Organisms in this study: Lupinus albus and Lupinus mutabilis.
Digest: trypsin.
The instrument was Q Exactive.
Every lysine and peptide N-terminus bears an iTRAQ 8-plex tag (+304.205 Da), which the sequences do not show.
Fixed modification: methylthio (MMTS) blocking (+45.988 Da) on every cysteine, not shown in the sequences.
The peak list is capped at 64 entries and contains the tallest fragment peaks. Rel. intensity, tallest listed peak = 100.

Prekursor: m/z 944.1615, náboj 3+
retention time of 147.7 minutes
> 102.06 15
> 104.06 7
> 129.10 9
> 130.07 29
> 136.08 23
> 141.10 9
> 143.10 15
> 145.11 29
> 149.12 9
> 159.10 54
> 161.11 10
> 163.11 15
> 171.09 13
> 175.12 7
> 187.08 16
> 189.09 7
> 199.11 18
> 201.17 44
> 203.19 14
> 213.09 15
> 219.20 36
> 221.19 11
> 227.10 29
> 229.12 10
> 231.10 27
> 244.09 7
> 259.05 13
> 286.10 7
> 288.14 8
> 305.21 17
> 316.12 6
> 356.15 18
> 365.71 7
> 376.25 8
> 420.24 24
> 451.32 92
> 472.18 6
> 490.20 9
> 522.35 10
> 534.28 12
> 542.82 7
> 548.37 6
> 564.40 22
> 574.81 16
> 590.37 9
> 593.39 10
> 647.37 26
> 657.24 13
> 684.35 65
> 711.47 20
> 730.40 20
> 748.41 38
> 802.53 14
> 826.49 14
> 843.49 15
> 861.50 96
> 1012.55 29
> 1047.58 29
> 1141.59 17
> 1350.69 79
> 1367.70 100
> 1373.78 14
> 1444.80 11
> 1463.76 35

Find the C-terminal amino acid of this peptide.
K, lysine.

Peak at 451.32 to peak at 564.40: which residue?
Gap of 113.08 observed, consistent with residue mass 113.08 for leucine or isoleucine (L/I).

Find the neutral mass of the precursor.
M = (m/z − 1.00728) × 3 = 2829.463 Da.

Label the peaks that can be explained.
ion	m/z
y1	451.32
y2	564.40
y3	711.47
y4	826.49
y6	1012.55
y7	1141.59
y9	1367.70
y9++	684.35
b1	420.24
b2	534.28
b3	647.37
b4	748.41
b5	861.50
b6	1047.58
b9	1350.69
b10	1463.76
b4-H2O	730.40
b5-H2O	843.49
internal-TS	189.09
internal-PE-CO	199.11
internal-PE	227.10
internal-DI	229.12
internal-PEE	356.15
internal-PEEGED	657.24
whole tag	305.21

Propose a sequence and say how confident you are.
1. DNLTLWTSDIPEEGEDFLK, high

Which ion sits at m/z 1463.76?
The identity of the m/z 1463.76 peak is b10: the first 10 residues (DNLTLWTSDI), charge 1+.

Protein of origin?
14-3-3 domain-containing protein (LLUT_LOCUS29986, A0AAV1Y4G5, Lupinus luteus), residues 226 to 244.

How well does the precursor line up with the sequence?
Using the theoretical m/z of 944.1584, one obtains an error of +3.3 ppm.